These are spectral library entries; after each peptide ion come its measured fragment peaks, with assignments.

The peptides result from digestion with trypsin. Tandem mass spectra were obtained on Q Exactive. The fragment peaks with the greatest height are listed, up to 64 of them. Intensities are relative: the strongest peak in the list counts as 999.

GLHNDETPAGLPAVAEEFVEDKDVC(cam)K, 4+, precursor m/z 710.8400
(120.081 223) F immonium
(129.102 245) y1-H2O
(130.086 88) y1-NH3
(133.043 55) C(cam) immonium
(136.076 103)
(141.102 485) PA-CO internal
(143.118 176) a2
(147.113 131) y1
(169.097 999) PA internal
(171.113 143) b2
(201.087 136) AE internal
(223.107 55)
(226.118 405) PAG internal
(244.129 83) DK internal
(252.109 94) HN internal
(259.090 52) EE internal
(268.165 375) GLP internal
(290.161 95) b3-H2O
(300.154 56) VAE internal
(307.143 327) y2
(308.173 133) b3
(311.207 225)
(330.129 114) AEE internal
(339.202 276) PAGL internal
(367.135 82) HND internal
(406.212 139) y3
(432.695 58) b8^2
(468.250 92)
(496.727 61) b10^2
(521.239 160) y4
(537.241 111) b5
(579.292 53)
(587.266 77)
(597.297 117)
(649.338 168) y5
(666.285 139) b6
(679.312 53)
(684.380 89)
(723.305 59)
(734.833 96) y12^2
(739.330 54)
(744.357 86)
(749.320 212) b7-H2O
(764.360 144) y6
(767.331 299) b7
(784.369 76) y13^2
(792.397 85)
(820.385 66)
(868.413 182) y15^2
(872.459 104)
(875.393 75) y7-H2O
(893.402 257) y7
(936.505 60)
(974.436 79) b10-H2O
(975.425 69) b10-NH3
(992.450 468) b10
(1042.564 58)
(1063.463 63)
(1105.528 74) b11
(1139.538 149) y9
(1162.528 55)
(1268.584 103) y10
(1397.630 79) y11
(1468.660 144) y12
ID confidence: high, 99%

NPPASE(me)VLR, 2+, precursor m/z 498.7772
(120.080 43)
(125.071 231)
(126.055 21)
(129.066 20)
(129.102 283)
(130.086 34)
(136.076 176)
(141.102 158) PA-CO internal
(143.118 14)
(147.113 39)
(150.055 14)
(153.066 82)
(158.092 59) y1-NH3
(167.082 33)
(169.097 141) PA internal
(171.077 18)
(175.119 256) y1
(184.108 290) a2
(195.076 68) b2-NH3
(197.128 19)
(204.113 44)
(212.103 64) b2
(215.139 16)
(226.119 16)
(231.097 56) SE(me) internal
(238.119 19) PAS-H2O internal
(240.134 55)
(247.107 34)
(250.118 140)
(256.129 56) PAS internal
(271.176 68) y2-NH3
(284.124 43) ASE(me)-H2O internal
(288.203 110) y2
(291.143 18) b3-H2O
(292.129 41) b3-NH3
(302.135 18) ASE(me) internal
(330.166 42) SE(me)V internal
(339.203 17)
(340.173 18)
(371.192 20)
(374.703 50)
(381.178 48)
(384.223 16) y7-H2O^2
(387.272 72) y3
(393.229 152) y7^2
(399.187 99) PASE(me) internal
(401.201 34) ASE(me)V internal
(405.178 16)
(414.271 34)
(433.172 47)
(441.757 62) y8^2
(470.261 43)
(503.320 19)
(530.329 142) y4
(611.342 15) PASE(me)VL internal
(617.265 18)
(617.362 369) y5
(670.385 42) y6-H2O
(688.398 449) y6
(699.437 18)
(767.439 38) y7-H2O
(768.434 68)
(785.451 999) y7
(786.318 15)
ID confidence: fairly high, 90%